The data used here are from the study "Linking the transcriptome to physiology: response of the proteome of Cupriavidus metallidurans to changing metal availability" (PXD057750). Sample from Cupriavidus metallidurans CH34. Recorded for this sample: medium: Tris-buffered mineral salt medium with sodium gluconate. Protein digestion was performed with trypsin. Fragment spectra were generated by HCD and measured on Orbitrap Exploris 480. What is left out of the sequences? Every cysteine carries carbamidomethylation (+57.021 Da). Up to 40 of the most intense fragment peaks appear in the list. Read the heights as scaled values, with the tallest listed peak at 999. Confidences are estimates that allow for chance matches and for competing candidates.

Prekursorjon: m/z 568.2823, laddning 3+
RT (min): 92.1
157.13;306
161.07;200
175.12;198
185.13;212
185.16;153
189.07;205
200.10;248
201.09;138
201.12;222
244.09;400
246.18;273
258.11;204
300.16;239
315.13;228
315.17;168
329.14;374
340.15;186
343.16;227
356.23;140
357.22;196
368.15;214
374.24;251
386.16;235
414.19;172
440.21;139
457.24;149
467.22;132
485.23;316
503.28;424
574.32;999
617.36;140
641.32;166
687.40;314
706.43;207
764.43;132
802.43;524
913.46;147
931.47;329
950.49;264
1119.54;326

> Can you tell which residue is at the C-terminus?
K, that is, lysine.

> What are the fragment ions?
574.32  y5
802.43  y7
503.28  y4
244.09  int GAD
329.14  int AEQ
931.47  y8
1119.54  y10
485.23  b6
687.40  y6
157.13  int LA-CO
246.18  y2
374.24  y3
200.10  b3
300.16  int DLA
315.13  int AGAD
343.16  int GADV
368.15  b5-H2O
185.13  int LA
189.07  int GM
258.11  int EQ
161.07  int GM-CO
357.22  y3-NH3
641.32  b8
457.24  y8-H2O 2+
913.46  y8-H2O
356.23  y3-H2O
201.09  int AE
467.22  b6-H2O

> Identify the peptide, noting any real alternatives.
AAGADVVGMEDLAEQVK
Match probability: 0.99

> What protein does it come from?
Large ribosomal subunit protein uL1 (rplA, Q1LI17), residues 89 to 105.

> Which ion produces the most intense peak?
That's y5 at m/z 574.32, in other words the last 5 residues (AEQVK), charge 1+.

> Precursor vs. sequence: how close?
Expected m/z 568.2821; deviation +0.4 ppm.